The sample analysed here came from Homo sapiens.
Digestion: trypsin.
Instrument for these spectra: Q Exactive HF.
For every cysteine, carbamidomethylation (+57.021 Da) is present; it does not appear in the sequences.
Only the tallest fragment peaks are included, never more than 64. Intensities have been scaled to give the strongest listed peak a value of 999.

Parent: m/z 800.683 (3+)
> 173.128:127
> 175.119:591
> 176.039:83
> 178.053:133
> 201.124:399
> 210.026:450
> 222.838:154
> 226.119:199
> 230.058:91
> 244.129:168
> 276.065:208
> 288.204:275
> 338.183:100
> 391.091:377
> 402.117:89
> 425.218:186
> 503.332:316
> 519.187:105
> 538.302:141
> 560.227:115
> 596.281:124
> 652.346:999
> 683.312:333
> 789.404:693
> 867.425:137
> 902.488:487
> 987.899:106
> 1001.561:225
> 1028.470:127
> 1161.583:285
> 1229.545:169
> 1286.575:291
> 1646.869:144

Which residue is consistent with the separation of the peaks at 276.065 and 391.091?
The peaks are 115.026 apart, matching aspartate (D) with residue mass 115.027.

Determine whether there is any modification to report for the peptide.
No modifications to list.

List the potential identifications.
{"CDDKSVENCMCVLHNLSYR": 0.99}

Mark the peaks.
173.128 = internal-LS-CO, 175.119 = y1, 201.124 = internal-LS, 244.129 = internal-DK, 276.065 = b2, 338.183 = y2, 391.091 = b3, 425.218 = y3, 519.187 = b4, 538.302 = y4, 652.346 = y5, 789.404 = y6, 902.488 = y7, 1001.561 = y8, 1161.583 = y9